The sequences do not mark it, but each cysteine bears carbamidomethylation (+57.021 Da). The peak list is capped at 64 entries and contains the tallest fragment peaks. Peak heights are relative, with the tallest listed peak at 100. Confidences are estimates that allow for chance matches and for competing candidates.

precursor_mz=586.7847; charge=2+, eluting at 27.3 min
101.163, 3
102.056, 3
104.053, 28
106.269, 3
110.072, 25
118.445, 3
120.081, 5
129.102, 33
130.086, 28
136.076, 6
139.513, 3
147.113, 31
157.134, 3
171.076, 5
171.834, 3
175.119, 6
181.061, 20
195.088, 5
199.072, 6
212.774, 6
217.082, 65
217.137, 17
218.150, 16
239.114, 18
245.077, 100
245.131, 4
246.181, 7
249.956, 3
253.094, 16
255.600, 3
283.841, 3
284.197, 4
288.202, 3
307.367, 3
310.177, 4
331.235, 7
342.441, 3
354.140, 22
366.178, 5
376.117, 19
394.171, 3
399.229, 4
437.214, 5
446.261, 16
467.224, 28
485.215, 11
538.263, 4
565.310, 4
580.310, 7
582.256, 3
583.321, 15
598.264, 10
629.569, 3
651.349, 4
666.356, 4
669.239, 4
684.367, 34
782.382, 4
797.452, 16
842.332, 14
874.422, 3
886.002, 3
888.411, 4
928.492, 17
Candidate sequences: {"DEMLTHDIAK": "99%"}
Elemental formula: C49H81N13O18S
Calculated mass: 1171.5543 Da
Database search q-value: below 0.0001
Organism: Homo sapiens
Termini: one end was not made by the enzyme
Residues whose order the peaks leave open: D1-E2
What each peak is: 147.11 (y(1)), 218.15 (y(2)), 331.24 (y(3)), 446.26 (y(4)), 583.32 (y(5)), 684.37 (y(6)), 797.45 (y(7)), 399.23 (y(7)^2+), 928.49 (y(8)), 245.08 (b(2)), 376.12 (b(3)), 842.33 (b(7)), 129.10 (y(1)-H2O), 130.09 (y(1)-NH3), 565.31 (y(5)-H2O), 666.36 (y(6)-H2O), 217.08 (a(2)), 217.14 (int. ML-CO), 239.11 (int. TH), 245.13 (int. ML), 253.09 (int. HD), 354.14 (int. THD), 366.18 (int. HDI), 437.21 (int. HDIA), 467.22 (int. LTHD), 102.06 (imm E), 104.05 (imm M), 110.07 (imm H)

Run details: Sample from Homo sapiens. The sample: material: brain microvessels; extract: tryptic peptides (FASP). The peptides come from proteins digested with trypsin. Peptides were fragmented with HCD and the spectra were recorded on Q Exactive HF.